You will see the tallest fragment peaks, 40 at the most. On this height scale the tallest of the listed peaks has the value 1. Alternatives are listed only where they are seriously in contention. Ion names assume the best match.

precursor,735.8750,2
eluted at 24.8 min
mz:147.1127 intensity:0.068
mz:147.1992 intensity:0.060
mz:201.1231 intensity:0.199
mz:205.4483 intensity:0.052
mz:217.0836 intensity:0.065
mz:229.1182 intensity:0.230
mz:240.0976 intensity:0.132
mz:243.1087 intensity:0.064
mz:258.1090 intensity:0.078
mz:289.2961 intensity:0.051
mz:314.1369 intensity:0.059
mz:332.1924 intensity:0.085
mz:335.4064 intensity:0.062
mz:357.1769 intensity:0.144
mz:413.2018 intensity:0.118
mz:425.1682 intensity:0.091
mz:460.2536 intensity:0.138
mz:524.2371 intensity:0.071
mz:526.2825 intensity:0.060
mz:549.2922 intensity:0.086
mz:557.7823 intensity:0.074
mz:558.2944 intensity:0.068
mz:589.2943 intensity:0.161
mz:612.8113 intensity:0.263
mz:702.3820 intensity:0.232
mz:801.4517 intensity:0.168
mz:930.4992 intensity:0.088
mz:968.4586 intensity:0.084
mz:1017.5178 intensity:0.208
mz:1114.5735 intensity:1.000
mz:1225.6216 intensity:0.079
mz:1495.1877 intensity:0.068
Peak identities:
147.1127 → y1
332.1924 → y3
460.2536 → y4
589.2943 → y5
702.3820 → y6
801.4517 → y7
930.4992 → y8
1017.5178 → y9
1114.5735 → y10
557.7823 → y10++
229.1182 → b2
357.1769 → b3
1225.6216 → y11-NH3
612.8113 → y11-H2O++
524.2371 → b5-NH3
201.1231 → a2
217.0836 → int(SE)
240.0976 → int(EQ-H2O)
258.1090 → int(EQ)
314.1369 → int(PSE)
413.2018 → int(PSEV)
Potential peptides:
1) VEQPSEVLEQGQK: confident
Modified residues: none | Chemical formula: C62H103N17O24 | Error: -0.5 ppm | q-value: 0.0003 | Order not shown by the fragments: V1-E2, G11-Q12

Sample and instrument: Proteolytic enzyme: trypsin. Instrument: Q Exactive HF; fragmentation: HCD.